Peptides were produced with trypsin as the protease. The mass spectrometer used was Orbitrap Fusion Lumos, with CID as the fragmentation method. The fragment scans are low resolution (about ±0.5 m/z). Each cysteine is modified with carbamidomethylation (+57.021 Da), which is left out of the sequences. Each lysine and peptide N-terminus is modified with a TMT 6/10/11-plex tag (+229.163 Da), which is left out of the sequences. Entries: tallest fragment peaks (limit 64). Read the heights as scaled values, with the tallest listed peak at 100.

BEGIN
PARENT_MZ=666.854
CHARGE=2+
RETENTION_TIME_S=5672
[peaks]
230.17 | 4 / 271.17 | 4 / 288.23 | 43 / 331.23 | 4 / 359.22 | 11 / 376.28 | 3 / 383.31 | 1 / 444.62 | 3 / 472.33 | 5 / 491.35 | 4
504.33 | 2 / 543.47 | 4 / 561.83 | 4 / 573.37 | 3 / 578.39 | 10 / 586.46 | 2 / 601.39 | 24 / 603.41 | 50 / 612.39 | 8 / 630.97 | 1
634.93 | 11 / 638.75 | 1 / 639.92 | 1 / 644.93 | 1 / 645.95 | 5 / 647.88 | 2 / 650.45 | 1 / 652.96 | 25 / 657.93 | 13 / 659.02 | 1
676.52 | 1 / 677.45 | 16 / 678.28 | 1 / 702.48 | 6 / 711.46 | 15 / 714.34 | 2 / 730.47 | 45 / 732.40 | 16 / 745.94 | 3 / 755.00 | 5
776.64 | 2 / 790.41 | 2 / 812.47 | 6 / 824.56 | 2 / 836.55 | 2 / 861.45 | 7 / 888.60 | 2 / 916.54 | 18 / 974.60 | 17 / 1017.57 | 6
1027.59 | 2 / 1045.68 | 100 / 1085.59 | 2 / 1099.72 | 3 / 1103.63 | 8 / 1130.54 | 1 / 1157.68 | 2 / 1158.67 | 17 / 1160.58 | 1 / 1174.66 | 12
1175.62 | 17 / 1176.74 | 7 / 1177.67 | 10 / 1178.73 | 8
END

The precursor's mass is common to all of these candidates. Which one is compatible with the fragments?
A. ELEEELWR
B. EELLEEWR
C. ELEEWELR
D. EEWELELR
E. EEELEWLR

C, peptide ELEEWELR.

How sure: very high
Annotated peaks: [(271.17, "y2-NH3+"), (288.23, "y2+"), (331.23, "a1+"), (359.22, "b1+"), (472.33, "b2+"), (573.37, "a3+"), (601.39, "b3+"), (603.41, "y4+"), (657.93, "p-H2O++"), (702.48, "a4+"), (730.47, "b4+"), (732.40, "y5+"), (861.45, "y6+"), (888.60, "a5+"), (916.54, "b5+"), (974.60, "y7+"), (1017.57, "a6+"), (1027.59, "b6-H2O+"), (1045.68, "b6+"), (1158.67, "b7+")]